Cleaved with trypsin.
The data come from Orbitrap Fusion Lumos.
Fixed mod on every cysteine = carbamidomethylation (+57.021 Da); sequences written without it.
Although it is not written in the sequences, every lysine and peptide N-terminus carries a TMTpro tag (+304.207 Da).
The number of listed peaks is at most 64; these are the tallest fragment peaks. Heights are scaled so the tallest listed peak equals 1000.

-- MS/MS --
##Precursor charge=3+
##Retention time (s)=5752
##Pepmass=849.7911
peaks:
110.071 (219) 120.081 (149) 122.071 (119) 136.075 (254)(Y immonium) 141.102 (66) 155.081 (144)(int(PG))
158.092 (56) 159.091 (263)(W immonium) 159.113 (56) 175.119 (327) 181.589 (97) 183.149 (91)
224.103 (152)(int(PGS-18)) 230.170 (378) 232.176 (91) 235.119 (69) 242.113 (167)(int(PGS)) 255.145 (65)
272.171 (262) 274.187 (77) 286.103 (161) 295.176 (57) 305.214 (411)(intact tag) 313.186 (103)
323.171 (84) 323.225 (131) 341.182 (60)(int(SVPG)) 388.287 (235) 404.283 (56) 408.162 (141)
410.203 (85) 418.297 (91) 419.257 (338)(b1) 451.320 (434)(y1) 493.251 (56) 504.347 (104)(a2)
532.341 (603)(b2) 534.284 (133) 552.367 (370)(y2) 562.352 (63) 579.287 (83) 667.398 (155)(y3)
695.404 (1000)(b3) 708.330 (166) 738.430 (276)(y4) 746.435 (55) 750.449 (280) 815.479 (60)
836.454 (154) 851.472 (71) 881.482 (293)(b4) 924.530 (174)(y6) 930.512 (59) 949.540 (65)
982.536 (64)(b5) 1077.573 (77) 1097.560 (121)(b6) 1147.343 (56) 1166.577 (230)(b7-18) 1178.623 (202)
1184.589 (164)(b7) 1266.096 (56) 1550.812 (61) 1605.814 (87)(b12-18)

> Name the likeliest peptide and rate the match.
NIYWTDSVPGSVSVADTK
Probability correct: 99%
Other candidates: none in contention